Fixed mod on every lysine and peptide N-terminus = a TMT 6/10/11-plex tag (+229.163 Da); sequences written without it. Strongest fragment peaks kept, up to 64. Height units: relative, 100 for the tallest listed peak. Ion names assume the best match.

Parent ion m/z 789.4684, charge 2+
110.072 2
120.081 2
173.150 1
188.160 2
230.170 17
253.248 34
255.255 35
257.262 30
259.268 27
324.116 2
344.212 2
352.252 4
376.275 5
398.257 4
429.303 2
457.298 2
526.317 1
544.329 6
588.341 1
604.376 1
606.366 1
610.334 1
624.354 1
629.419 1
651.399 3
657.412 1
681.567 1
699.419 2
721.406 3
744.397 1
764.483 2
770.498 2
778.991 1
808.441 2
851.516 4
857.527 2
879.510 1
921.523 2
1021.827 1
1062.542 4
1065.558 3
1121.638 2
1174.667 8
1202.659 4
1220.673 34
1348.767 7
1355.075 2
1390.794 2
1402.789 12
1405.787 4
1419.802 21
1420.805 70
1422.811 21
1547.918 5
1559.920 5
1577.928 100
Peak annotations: 376.275 (y(1) +K); 624.354 (y(3) +PE(na)); 721.406 (y(4) +P); 808.441 (y(5) +S); 921.523 (y(6) +I); 1121.638 (y(8) +SI); 344.212 (b(2) +GG); 457.298 (b(3) +L); 544.329 (b(4) +S); 657.412 (b(5) +I); 770.498 (b(6) +I); 857.527 (b(7) +S); 1202.659 (b(10) +PPE(na)); 526.317 (b(4)-H2O); 429.303 (a(3)); 629.419 (a(5)); 1174.667 (a(10)); 1577.928 (precursor); 230.170 (cleaved tag)
Sequence: GGLSIISPPEK, carrying a sodium ion in place of a proton (+21.982 Da) at an undetermined site [40%]; other [60%]

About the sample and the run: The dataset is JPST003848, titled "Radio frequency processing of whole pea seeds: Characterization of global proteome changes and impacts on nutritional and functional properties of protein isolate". The analysed material came from Lathyrus oleraceus subsp. oleraceus. Sample conditions: material: seed protein isolate. Protein digestion was performed with trypsin. Data acquired on Q Exactive.